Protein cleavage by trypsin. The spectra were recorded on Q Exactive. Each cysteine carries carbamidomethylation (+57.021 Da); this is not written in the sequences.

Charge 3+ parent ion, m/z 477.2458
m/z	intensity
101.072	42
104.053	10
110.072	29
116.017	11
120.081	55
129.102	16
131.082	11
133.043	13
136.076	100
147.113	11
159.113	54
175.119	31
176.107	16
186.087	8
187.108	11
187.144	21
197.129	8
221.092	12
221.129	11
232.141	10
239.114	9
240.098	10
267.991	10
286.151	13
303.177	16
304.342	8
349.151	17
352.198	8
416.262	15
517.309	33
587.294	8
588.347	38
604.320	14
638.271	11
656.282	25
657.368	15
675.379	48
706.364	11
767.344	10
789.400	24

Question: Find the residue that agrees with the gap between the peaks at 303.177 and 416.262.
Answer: The gap amounts to 113.085; the matching residue is leucine or isoleucine (L/I) at residue mass 113.084.

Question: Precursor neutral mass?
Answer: The neutral mass is 1428.716 Da, from (m/z − 1.00728) × 3.

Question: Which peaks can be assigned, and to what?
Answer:
| m/z | ion |
|---|---|
| 175.119 | y1 |
| 303.177 | y2 |
| 416.262 | y3 |
| 517.309 | y4 |
| 588.347 | y5 |
| 675.379 | y6 |
| 352.198 | b3 |
| 656.282 | b6 |
| 286.151 | y2-NH3 |
| 657.368 | y6-H2O |
| 197.129 | b2-H2O |
| 638.271 | b6-H2O |
| 187.144 | a2 |
| 101.072 | Q immonium |
| 110.072 | H immonium |
| 133.043 | C(cam) immonium |

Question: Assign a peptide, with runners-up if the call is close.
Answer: TLHGSCVSATLQR [99%]

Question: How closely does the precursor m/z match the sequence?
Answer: The calculated m/z is 477.2454, so the error is +0.9 ppm.

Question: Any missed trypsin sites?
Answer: No site was missed.